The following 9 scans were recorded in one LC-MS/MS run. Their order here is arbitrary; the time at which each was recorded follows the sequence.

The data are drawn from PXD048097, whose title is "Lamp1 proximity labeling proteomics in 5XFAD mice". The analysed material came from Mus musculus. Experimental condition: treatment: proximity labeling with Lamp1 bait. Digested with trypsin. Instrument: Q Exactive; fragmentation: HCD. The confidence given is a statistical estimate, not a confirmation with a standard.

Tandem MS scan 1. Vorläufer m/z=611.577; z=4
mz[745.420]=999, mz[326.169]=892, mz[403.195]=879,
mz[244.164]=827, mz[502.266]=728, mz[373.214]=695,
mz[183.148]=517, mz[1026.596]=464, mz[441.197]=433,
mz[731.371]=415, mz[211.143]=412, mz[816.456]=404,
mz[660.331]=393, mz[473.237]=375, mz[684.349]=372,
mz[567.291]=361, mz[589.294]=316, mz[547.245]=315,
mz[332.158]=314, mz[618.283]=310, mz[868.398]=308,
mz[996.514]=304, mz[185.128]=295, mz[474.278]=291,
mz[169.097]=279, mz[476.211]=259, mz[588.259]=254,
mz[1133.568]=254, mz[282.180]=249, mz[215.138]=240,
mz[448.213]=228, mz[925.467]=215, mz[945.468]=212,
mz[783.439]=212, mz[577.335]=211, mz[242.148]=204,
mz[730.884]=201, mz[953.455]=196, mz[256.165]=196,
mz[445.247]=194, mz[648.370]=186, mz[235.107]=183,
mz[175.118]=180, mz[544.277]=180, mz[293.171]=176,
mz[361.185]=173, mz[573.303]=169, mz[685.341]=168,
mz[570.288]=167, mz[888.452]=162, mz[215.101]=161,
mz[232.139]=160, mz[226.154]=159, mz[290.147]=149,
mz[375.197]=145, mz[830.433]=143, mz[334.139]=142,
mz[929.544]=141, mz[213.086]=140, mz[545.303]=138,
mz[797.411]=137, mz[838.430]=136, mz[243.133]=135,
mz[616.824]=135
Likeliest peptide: IAAFADAAVDPIDFPLAPAYAVPK
Confidence: 0.99
Other possibilities: -
Explained peaks:
ion	m/z
y2	244.164
y5	577.335
y6	648.370
y7	745.420
y7^2	373.214
y8	816.456
y9	929.544
y10	1026.596
b2	185.128
b3	256.165
b5	474.278
b6	589.294
b7	660.331
b8	731.371
b9	830.433
b10	945.468
y2-H2O	226.154
internal-AAV	242.148
internal-PLA	282.180
internal-AAF	290.147
internal-DPI	326.169
internal-PAY	332.158
internal-FAD	334.139
internal-AAFA	361.185
internal-APAY	403.195
internal-DPID	441.197
internal-PIDF	473.237
internal-PAYAV	502.266
internal-PIDFP	570.288
Recorded at 160.7 min

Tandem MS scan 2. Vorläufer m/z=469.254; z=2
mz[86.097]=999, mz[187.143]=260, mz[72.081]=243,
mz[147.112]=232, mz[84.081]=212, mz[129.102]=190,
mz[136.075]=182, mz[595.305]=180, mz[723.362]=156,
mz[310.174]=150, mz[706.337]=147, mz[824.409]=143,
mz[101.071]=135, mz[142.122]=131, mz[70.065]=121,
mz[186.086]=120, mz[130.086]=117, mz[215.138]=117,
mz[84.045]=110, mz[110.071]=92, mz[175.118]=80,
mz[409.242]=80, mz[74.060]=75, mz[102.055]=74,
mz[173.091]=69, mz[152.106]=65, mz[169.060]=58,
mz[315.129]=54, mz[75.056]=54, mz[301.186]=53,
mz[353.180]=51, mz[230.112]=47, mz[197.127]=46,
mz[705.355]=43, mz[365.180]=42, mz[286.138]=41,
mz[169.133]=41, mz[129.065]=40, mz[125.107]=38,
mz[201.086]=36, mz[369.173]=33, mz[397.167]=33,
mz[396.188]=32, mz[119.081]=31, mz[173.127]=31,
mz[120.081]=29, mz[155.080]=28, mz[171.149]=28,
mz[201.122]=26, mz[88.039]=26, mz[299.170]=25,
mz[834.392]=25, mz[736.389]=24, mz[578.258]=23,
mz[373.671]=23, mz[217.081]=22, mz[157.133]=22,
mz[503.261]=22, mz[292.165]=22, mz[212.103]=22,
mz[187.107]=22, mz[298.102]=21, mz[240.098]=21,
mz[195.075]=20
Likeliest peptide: LTQGEVYK
Confidence: 0.99
Other possibilities: -
Explained peaks:
ion	m/z
y1	147.112
y2	310.174
y3	409.242
y5	595.305
y6	723.362
y7	824.409
b2	215.138
y1-H2O	129.102
y1-NH3	130.086
y2-H2O	292.165
y6-H2O	705.355
y6-NH3	706.337
y6-H2O^2	353.180
b2-H2O	197.127
a2	187.143
internal-QG	186.086
internal-TQ-H2O	212.103
internal-TQ	230.112
internal-GEV	286.138
internal-QGE	315.129
imm V	72.081
imm T	74.060
imm E-H2O	84.045
imm K-NH3	84.081
imm L/I	86.097
imm Q	101.071
imm E	102.055
imm Y	136.075
Recorded at 38.4 min

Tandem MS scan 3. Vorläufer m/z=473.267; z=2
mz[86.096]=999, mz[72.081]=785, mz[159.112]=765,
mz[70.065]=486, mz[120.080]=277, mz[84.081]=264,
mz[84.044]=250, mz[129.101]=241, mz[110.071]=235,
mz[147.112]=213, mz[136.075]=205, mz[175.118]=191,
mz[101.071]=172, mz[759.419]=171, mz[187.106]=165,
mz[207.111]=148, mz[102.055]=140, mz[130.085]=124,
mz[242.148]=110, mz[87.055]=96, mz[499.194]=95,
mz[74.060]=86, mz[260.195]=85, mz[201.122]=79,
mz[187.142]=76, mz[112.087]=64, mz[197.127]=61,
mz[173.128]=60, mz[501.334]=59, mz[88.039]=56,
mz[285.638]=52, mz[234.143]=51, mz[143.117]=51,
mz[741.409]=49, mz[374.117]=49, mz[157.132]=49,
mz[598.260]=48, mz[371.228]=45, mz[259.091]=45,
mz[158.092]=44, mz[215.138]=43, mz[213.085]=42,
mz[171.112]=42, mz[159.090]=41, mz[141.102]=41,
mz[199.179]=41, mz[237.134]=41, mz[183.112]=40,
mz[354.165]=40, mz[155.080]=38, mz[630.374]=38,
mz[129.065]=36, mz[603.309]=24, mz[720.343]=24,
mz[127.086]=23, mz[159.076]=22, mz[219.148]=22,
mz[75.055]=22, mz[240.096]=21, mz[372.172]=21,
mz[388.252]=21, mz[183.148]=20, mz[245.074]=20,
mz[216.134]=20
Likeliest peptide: SVEELQLK
Confidence: 0.99
Other possibilities: -
Explained peaks:
ion	m/z
y1	147.112
y2	260.195
y3	388.252
y4	501.334
y5	630.374
y6	759.419
b2	187.106
y1-H2O	129.101
y1-NH3	130.085
y3-NH3	371.228
y6-H2O	741.409
a2	159.112
internal-LQ	242.148
internal-EE	259.091
internal-EEL-H2O	354.165
internal-EEL	372.172
imm V	72.081
imm E-H2O	84.044
imm K-NH3	84.081
imm L/I	86.096
imm Q	101.071
imm E	102.055
Recorded at 68.2 min

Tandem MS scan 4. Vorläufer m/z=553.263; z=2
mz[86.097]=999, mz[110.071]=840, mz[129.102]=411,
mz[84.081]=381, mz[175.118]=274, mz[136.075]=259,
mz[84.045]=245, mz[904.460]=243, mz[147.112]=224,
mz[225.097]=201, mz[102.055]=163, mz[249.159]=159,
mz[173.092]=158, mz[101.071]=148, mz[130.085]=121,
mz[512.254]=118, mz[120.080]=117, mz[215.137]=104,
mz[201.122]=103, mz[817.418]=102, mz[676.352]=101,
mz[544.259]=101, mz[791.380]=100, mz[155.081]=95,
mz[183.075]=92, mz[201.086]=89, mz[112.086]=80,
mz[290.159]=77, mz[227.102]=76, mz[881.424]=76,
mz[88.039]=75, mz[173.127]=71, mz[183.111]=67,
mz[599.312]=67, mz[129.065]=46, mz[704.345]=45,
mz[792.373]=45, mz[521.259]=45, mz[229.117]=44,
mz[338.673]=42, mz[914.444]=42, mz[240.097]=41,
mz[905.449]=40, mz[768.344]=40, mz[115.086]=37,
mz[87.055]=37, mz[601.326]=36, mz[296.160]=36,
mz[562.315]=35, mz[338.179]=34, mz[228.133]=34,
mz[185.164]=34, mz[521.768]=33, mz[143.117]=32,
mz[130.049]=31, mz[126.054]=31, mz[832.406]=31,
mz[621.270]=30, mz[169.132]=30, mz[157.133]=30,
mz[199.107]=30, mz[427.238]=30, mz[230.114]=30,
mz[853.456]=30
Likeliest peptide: HSLFNAM[+15.9949]NR
Confidence: 0.95
Other possibilities: -
Explained peaks:
ion	m/z
y1	175.118
y5	621.270
y6	768.344
y7	881.424
b2	225.097
b3	338.179
y6-CH4SO	704.345
y8-CH4SO	904.460
p-CH4SO^2	521.259
p-H2O^2	544.259
imm L/I	86.097
imm N	87.055
imm H	110.071
imm R-NH3	112.086
imm F	120.080
Recorded at 44.8 min

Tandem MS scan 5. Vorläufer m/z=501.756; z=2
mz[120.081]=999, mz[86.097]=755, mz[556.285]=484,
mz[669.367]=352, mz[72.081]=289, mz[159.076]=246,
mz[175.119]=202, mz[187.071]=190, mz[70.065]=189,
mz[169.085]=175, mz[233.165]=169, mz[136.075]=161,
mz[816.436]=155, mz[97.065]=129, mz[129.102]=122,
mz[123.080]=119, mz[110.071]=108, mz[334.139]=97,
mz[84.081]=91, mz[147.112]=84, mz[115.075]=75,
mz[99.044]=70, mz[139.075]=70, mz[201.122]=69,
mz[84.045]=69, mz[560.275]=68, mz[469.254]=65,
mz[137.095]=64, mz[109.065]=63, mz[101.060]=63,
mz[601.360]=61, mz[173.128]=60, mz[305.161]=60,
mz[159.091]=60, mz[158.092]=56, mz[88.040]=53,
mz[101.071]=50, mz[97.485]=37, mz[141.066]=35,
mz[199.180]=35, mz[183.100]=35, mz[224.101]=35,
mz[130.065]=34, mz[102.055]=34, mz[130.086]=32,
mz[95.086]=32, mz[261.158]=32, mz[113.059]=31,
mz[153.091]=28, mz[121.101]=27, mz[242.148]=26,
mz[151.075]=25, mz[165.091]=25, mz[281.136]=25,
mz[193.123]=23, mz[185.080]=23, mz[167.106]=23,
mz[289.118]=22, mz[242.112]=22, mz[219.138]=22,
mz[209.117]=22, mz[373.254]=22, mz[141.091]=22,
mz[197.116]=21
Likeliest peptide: DAFLSFFR
Confidence: 0.99
Other possibilities: -
Explained peaks:
ion	m/z
y1	175.119
y3	469.254
y4	556.285
y5	669.367
y6	816.436
b2	187.071
b3	334.139
y1-NH3	158.092
y2-NH3	305.161
a1	88.040
a2	159.076
internal-LS-CO	173.128
internal-LS	201.122
internal-FL-CO	233.165
internal-FL	261.158
imm L/I	86.097
imm F	120.081
Recorded at 152.9 min

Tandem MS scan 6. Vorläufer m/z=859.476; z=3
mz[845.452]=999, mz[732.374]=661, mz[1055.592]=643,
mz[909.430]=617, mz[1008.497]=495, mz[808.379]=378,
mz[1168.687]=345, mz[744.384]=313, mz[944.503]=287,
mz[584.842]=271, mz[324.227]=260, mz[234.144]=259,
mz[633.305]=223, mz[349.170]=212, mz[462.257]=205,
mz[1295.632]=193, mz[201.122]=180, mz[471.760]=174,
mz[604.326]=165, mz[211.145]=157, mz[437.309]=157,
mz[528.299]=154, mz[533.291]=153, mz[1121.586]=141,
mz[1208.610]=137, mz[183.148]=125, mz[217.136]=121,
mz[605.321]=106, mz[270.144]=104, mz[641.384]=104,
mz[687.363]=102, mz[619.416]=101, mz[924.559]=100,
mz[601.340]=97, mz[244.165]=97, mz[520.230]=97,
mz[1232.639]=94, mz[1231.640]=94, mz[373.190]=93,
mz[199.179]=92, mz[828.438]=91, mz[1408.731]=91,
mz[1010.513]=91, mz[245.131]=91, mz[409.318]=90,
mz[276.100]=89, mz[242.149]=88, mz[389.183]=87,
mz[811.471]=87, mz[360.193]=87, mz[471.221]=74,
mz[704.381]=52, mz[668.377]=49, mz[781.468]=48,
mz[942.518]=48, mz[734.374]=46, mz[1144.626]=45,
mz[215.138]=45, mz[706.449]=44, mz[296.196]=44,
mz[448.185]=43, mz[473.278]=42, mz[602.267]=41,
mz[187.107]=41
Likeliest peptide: MLQM[+15.9949]LVLPLIISSLVTGM[+15.9949]AALDSK
Confidence: 0.85
Other possibilities: M[+15.9949]LQMLVLPLIISSLVTGM[+15.9949]AALDSK 0.15
Same sequence; the site is what is uncertain.
Explained peaks for the first candidate:
ion	m/z
y2	234.144
y3	349.170
y4	462.257
y5	533.291
y6	604.326
y8	808.379
y9	909.430
y10	1008.497
y11	1121.586
y12	1208.610
y13	1295.632
y14	1408.731
b2	245.131
b3	373.190
b4	520.230
b5	633.305
b6	732.374
b7	845.452
b8	942.518
b9	1055.592
b10	1168.687
y7-CH4SO	687.363
y8-CH4SO	744.384
y10-CH4SO	944.503
y13-CH4SO	1231.640
b6-CH4SO	668.377
b7-NH3	828.438
a2	217.136
a6	704.381
internal-LP-CO	183.148
internal-IS	201.122
internal-LP	211.145
internal-LQ	242.149
internal-QM[+15.9949]	276.100
internal-LPL	324.227
internal-M[+15.9949]LV	360.193
internal-LQM[+15.9949]	389.183
internal-LPLI	437.309
internal-M[+15.9949]LVL	473.278
y13-CH4SO iso1	1232.639
Recorded at 175.8 min

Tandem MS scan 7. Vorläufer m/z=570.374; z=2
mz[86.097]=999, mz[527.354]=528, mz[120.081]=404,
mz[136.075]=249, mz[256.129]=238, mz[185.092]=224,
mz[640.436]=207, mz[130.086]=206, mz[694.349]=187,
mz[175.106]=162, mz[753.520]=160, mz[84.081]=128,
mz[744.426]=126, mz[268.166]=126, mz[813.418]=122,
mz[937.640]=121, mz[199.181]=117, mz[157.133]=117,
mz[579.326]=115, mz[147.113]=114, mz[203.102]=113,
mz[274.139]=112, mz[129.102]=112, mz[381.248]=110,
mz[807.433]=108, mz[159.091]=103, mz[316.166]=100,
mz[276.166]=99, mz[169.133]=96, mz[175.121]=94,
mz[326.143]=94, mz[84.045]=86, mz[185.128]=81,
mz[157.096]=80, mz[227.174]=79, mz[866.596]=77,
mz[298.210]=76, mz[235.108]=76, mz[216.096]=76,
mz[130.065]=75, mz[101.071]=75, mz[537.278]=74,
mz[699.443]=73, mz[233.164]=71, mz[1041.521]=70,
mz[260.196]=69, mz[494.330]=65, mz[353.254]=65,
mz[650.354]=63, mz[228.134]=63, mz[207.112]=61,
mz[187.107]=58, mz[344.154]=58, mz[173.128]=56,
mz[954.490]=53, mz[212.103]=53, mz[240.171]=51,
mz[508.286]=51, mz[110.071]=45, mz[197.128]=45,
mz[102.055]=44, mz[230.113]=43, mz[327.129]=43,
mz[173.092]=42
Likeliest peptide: TTALLLPGIIK
Confidence: 0.99
Other possibilities: -
Explained peaks:
ion	m/z
y1	147.113
y2	260.196
y5	527.354
y6	640.436
y7	753.520
y8	866.596
y9	937.640
b2	203.102
b3	274.139
y1-H2O	129.102
y1-NH3	130.086
b2-H2O	185.092
b3-H2O	256.129
a2	175.106
internal-AL-CO	157.133
internal-TA	173.092
internal-AL	185.128
internal-LL-CO	199.181
internal-LL	227.174
internal-LPG	268.166
internal-ALL	298.210
internal-LLPG	381.248
imm K-NH3	84.081
imm L/I	86.097
Likely co-fragmented peptide: VSFLDAVSFR (2+), giving b2 187.107, y4 508.286, y5 579.326, y6 694.349, y7 807.433
Recorded at 136.3 min

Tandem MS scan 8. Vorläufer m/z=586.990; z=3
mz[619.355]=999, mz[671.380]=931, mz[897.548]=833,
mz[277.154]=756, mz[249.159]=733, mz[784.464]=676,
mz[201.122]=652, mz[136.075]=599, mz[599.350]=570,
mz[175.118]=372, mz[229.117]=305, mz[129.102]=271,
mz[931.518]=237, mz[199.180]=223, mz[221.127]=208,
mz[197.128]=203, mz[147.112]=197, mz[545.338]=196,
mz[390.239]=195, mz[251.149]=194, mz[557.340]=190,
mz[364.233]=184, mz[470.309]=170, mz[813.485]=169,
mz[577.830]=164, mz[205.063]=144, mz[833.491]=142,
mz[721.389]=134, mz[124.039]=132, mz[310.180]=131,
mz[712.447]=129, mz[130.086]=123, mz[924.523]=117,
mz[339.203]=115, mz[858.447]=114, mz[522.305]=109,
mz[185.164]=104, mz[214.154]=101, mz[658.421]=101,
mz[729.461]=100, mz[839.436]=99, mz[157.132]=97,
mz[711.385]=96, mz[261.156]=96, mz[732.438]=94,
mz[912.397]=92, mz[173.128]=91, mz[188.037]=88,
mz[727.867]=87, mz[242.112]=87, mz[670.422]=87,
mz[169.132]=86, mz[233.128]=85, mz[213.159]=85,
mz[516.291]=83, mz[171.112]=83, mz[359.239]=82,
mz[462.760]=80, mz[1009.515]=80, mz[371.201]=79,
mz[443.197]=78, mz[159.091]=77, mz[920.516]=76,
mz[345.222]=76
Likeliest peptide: IHLISM[+15.9949]QSTIPYALR
Confidence: 0.99
Other possibilities: -
Explained peaks:
ion	m/z
y1	175.118
y3	359.239
y4	522.305
y5	619.355
y5^2	310.180
y6	732.438
y7	833.491
y8	920.516
b2	251.149
b3	364.233
b6	711.385
b7	839.436
b9-H2O	1009.515
b13-NH3^2	727.867
imm Y	136.075
Recorded at 108.0 min

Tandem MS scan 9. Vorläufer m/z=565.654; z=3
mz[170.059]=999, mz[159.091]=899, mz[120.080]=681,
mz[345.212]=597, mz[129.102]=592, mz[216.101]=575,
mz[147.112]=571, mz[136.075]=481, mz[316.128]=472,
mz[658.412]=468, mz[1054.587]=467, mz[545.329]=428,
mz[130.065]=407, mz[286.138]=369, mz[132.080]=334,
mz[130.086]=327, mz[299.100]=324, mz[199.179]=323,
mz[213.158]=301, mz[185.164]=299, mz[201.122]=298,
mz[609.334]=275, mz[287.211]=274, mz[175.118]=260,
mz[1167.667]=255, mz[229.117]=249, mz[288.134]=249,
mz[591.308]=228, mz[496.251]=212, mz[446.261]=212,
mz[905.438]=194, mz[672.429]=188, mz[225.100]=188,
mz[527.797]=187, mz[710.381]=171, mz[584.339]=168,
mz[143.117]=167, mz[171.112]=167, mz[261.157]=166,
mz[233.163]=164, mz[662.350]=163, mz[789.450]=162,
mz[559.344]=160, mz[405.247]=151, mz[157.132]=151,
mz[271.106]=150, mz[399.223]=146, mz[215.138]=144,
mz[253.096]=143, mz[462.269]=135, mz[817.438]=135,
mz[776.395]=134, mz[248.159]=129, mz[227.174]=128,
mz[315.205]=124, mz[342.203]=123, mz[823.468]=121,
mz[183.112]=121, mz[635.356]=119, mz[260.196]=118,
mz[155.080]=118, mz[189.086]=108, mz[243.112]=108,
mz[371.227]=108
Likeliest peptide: WEVLIGSTHILTPTK
Confidence: 0.99
Other possibilities: -
Explained peaks:
ion	m/z
y1	147.112
y2	248.159
y3	345.212
y4	446.261
y5	559.344
y6	672.429
y7^2	405.247
y10	1054.587
y10^2	527.797
y11	1167.667
y11^2	584.339
b2	316.128
y1-H2O	129.102
y1-NH3	130.086
a2	288.134
internal-EVL	342.203
internal-LIGS	371.227
imm W	159.091
Recorded at 125.8 min